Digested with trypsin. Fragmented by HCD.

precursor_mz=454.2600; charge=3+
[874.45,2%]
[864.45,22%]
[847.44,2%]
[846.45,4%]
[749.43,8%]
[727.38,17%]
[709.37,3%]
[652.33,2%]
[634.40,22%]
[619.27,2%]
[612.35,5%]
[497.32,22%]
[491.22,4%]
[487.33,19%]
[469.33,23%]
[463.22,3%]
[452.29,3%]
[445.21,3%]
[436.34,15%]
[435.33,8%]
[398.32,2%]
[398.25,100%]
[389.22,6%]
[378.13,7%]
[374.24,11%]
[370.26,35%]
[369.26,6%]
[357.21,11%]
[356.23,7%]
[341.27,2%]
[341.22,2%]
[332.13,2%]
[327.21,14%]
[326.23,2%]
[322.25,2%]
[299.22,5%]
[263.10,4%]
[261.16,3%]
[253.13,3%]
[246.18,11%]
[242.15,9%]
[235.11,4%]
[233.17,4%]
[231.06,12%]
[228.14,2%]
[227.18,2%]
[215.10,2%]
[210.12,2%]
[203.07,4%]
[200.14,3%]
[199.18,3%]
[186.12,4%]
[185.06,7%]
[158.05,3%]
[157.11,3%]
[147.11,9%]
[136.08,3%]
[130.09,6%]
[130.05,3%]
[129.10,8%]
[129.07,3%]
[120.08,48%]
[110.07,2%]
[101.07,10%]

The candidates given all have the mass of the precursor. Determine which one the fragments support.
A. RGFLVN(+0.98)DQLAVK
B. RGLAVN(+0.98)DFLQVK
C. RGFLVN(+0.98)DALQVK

B

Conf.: 0.99
Labelled peaks: 101.07 = imm. Q | 120.08 = imm. F | 129.10 = y1-H2O | 130.09 = y1-NH3 | 147.11 = y1 | 200.14 = internal-QV-CO | 203.07 = internal-N(+0.98)D-CO | 215.10 = internal-VN(+0.98) | 228.14 = internal-QV | 231.06 = internal-N(+0.98)D | 233.17 = internal-FL-CO | 235.11 = internal-DF-CO | 242.15 = internal-LQ | 246.18 = y2 | 261.16 = internal-FL | 263.10 = internal-DF | 299.22 = a3 | 327.21 = b3 | 341.22 = internal-LQV | 356.23 = y3-H2O | 357.21 = y3-NH3 | 370.26 = a4 | 374.24 = y3 | 378.13 = internal-N(+0.98)DF | 389.22 = internal-FLQ | 398.25 = b4 | 469.33 = a5 | 487.33 = y4 | 491.22 = internal-N(+0.98)DFL | 497.32 = b5 | 612.35 = b6 | 634.40 = y5 | 709.37 = b7-H2O | 727.38 = b7 | 749.43 = y6 | 846.45 = y7-H2O | 864.45 = y7 | 874.45 = b8